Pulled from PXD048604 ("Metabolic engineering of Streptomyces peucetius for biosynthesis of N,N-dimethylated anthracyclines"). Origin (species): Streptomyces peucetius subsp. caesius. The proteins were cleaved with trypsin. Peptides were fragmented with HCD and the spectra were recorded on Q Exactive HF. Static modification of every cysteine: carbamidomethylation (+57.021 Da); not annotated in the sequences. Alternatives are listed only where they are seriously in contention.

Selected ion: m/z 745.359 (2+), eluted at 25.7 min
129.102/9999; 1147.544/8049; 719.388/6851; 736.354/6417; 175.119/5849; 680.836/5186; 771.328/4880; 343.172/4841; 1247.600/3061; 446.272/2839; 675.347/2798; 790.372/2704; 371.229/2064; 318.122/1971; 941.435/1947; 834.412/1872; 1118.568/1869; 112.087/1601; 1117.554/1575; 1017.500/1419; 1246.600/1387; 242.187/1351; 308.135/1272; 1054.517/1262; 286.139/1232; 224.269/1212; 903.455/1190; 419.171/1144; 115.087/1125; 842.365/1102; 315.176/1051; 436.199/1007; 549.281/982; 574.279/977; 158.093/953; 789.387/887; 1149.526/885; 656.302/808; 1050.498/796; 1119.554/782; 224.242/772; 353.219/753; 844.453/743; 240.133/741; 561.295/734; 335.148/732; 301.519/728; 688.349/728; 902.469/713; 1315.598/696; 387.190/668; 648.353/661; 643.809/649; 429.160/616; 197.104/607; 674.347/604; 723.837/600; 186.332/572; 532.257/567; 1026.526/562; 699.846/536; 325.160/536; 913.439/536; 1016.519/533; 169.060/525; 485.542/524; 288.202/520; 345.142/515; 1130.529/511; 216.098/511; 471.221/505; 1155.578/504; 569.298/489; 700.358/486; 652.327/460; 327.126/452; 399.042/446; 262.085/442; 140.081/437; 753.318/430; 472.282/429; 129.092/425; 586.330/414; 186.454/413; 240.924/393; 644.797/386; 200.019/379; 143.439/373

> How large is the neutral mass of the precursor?
The neutral mass is 1488.703 Da, from (m/z − 1.00728) × 2.

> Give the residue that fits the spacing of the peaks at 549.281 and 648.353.
The distance between the peaks is 99.072, which fits the residue mass of valine (V), 99.068.

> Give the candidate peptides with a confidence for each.
EGRPSEDAVLTCR (99%)

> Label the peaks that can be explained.
y1 +R (175.12), y2 +C (335.15), y3 +T (436.20), y4 +L (549.28), y5 +V (648.35), y6 +A (719.39), y7 +D (834.41), y9 +SE (1050.50), y10 +P (1147.54), y10^2 (574.28), y11^2 +R (652.33), y12^2 +G (680.84), b3 +EGR (343.17), b6 +PSE (656.30), b7 +D (771.33), b8 +A (842.37), b9 +V (941.44), b9^2 (471.22), b10 +L (1054.52), b11 +T (1155.58), b12 +C (1315.60), y1-17 (158.09), y2-17 (318.12), y3-17 (419.17), y4-17 (532.26), y10-17 (1130.53), y11-17^2 (643.81), b2-18 (169.06), b3-18 (325.16), b7-18 (753.32), a3 (315.18), a9 (913.44), a10 (1026.53), prec-18^2 (736.35), internal TC (262.09), internal DAV (286.14), internal PSED (429.16), Imm-R-17 (112.09)

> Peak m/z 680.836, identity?
m/z 680.836 is due to y12^2, that is, the last 12 residues (GRPSEDAVLTCR), charge 2+.

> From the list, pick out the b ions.
b3, b6, b7, b8, b9, b10, b11 and b12.